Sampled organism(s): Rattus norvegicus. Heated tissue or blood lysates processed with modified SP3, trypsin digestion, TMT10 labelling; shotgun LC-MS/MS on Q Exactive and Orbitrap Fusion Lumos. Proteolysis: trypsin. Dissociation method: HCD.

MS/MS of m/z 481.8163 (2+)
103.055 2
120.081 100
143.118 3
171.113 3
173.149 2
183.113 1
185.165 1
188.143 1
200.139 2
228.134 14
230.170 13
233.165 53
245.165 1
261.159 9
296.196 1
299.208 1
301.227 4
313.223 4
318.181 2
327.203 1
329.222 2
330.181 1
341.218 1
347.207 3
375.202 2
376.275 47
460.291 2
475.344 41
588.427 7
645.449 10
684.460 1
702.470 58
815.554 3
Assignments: 376.275 is y1 +K(+229.16), 475.344 is y2 +V, 588.427 is y3 +L, 645.449 is y4 +G, 702.470 is y5 +G, 815.554 is y6 +L, 261.159 is b2 +FL, 318.181 is b3 +G, 375.202 is b4 +G, 233.165 is a2, 347.207 is a4, 143.118 is LG-CO internal, 171.113 is LG internal, 228.134 is LGG internal, 327.203 is GGLV internal, 341.218 is LGGL internal, 120.081 is immonium F, 230.170 is cleaved tag
First choice: FLGGLVK(+229.16) - secure
Monoisotopic mass: 961.6163 Da | Precursor mass error: +1.8 ppm | Share of listed intensity explained: 94% | Cleavages seen: 6 of 6 | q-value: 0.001 | From protein: Extended synaptotagmin-1 (Esyt1, Q9Z1X1) | Organism: Rattus norvegicus | Measured neutral mass: 961.618 Da | Order taken from the database: none